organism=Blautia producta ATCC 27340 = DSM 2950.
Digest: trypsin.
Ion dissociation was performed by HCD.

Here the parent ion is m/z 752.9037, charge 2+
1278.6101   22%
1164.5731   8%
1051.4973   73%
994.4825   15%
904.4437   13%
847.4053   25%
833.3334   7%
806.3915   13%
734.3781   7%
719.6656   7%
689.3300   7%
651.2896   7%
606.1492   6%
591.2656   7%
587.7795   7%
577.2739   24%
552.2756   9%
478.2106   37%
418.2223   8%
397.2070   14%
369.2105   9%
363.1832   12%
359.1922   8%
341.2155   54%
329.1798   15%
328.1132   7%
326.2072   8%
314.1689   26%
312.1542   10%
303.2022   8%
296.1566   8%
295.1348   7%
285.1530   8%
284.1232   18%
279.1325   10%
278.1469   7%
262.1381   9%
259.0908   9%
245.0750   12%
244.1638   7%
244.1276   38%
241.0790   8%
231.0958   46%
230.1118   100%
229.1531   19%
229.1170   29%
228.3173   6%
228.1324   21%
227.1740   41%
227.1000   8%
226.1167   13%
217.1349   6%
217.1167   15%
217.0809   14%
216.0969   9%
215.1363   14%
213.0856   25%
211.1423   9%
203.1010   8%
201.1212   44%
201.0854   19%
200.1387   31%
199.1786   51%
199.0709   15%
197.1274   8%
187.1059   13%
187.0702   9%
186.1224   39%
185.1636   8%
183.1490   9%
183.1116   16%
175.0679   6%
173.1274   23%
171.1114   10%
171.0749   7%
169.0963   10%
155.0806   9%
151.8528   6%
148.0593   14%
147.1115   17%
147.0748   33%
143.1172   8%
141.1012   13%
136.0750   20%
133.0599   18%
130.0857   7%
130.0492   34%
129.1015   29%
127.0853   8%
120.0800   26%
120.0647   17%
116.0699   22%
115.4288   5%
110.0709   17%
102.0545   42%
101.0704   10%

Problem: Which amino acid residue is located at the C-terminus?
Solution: Lysine, K.

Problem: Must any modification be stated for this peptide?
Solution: Yes, report deamidation on N11.

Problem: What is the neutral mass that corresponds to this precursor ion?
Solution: 1503.793 Da [(m/z − 1.00728) × 2].

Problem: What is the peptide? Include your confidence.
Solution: LINIGFGNVVN[Deamidated]TDK (99%)

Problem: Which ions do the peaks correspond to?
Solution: y1 = 147.1115, y2 = 262.1381, y3 = 363.1832, y4 = 478.2106, y5 = 577.2739, y8 = 847.4053, y9 = 994.4825, y10 = 1051.4973, y11 = 1164.5731, y12 = 1278.6101, b2 = 227.1740, b3 = 341.2155, y1-H2O = 129.1015, y1-NH3 = 130.0857, y2-H2O = 244.1276, a2 = 199.1786, NIG internal = 285.1530, VVN[Deamidated] internal = 314.1689, immonium F = 120.0800